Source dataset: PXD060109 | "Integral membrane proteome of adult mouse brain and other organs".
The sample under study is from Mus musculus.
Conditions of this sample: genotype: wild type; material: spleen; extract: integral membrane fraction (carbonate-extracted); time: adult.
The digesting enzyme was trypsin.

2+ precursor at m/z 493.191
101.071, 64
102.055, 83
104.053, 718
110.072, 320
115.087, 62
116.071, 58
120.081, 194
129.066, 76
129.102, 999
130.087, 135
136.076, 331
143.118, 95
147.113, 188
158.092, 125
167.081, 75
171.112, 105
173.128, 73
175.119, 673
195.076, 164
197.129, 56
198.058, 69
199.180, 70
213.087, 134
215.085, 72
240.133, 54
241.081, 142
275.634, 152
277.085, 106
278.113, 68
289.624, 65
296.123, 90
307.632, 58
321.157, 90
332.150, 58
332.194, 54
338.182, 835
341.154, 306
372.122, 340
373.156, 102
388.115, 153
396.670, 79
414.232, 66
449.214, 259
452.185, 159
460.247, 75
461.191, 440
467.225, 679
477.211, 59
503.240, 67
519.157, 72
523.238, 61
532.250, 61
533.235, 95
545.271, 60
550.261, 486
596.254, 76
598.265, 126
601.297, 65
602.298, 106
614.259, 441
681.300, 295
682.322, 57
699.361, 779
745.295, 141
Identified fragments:
175.119  y1 +R
338.182  y2 +Y
467.225  y3 +E
614.259  y4 +M[Oxidation]
307.632  y4²⁺
745.295  y5 +M
373.156  y5²⁺
241.081  b2 +[Gln->pyro-Glu]-QE
372.122  b3 +M
519.157  b4 +M[Oxidation]
158.092  y1-NH3
321.157  y2-NH3
449.214  y3-H2O
550.261  y4-CH4SO
596.254  y4-H2O
275.634  y4-CH4SO²⁺
681.300  y5-CH4SO
341.154  y5-CH4SO²⁺
213.087  a2
461.191  precursor-CH4SO²⁺
277.085  M[Oxidation]E internal
101.071  immonium Q
102.055  immonium E
104.053  immonium M
136.076  immonium Y
Shortlist:
1. [Gln->pyro-Glu]-QEMM[Oxidation]EYR (85%)
2. [Gln->pyro-Glu]-QEM[Oxidation]MEYR (10%)
The doubt is over which residue is modified.
PTMs: cyclisation to pyroglutamate on the N-terminus and oxidation on M4; Formula: C40H60N10O15S2; Monoisotopic mass: 984.3681 Da; Intensity explained: 58%; Measured neutral mass: 984.367 Da; Order not shown by the fragments: Q1-E2